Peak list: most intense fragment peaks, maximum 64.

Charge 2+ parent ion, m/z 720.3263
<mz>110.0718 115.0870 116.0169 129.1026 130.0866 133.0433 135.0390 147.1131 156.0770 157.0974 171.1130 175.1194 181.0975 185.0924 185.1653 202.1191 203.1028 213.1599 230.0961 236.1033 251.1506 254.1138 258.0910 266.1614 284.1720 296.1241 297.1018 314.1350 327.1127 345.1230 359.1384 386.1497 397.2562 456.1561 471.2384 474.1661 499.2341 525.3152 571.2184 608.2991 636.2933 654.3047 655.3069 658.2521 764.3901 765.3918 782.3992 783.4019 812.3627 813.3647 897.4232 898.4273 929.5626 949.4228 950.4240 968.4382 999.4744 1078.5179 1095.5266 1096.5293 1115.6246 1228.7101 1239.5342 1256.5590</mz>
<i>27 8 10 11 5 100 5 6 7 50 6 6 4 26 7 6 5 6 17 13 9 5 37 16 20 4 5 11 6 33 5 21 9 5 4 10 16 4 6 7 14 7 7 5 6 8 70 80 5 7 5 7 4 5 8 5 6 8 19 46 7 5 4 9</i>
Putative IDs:
* SPC(cam)PTDPC(cam)QLHK (firm)
Modifications: carbamidomethylation on C3 and carbamidomethylation on C8
Molecular formula: C59H94N18O20S2
Calculated mass: 1438.6333 Da
Explained intensity: 55%
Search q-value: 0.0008
Source protein: NPC intracellular cholesterol transporter 2 (Npc2, Q9Z0J0)
Position in protein: 40-51
Organism: Mus musculus
Measured neutral mass: 1438.638 Da
Cleavage: one end was not made by the enzyme
Residues whose order the peaks leave open: S1-P2, P4-T5, P7-C8
Assignments:
| m/z | ion |
|---|---|
| 133.0433 | imm. C(cam) |
| 782.3992 | y6 |
| 157.0974 | a2 |
| 345.1230 | b3 |
| 110.0718 | imm. H |
| 185.0924 | b2 |
| 386.1497 | internal PC(cam)Q |
| 284.1720 | y2 |
| 1095.5266 | y9 |
| 266.1614 | y2-H2O |
| 499.2341 | internal PC(cam)QL |
| 636.2933 | internal PC(cam)QLH |
| 129.1026 | y1-H2O |
| 314.1350 | internal PTD |
| 474.1661 | internal C(cam)PTD |
| 397.2562 | y3 |
| 147.1131 | y1 |
| 327.1127 | b3-H2O |
| 571.2184 | internal PC(cam)PTD |
| 130.0866 | y1-NH3 |
| 658.2521 | b6 |
| 359.1384 | internal C(cam)PT |
| 897.4232 | y7 |
| 296.1241 | internal PTD-H2O |
| 525.3152 | y4 |

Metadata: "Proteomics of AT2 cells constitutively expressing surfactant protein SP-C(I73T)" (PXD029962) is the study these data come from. organism=Mus musculus. AT2 cells isolated, proteins extracted by MPLEx, reduced, alkylated, trypsin digested, C18 desalted; nanoLC (70 cm C18) on Q Exactive HF-X, data-dependent HCD, label-free. Conditions of this sample: strain: C57BL/6J; material: isolated lung alveolar type 2 cells; genotype: Sftpc I73T knock-in with Emc3 deletion in AT2 cells (I73T/CreERT;Emc3 flox/flox). The digest was prepared with trypsin. MS/MS fragmentation: HCD.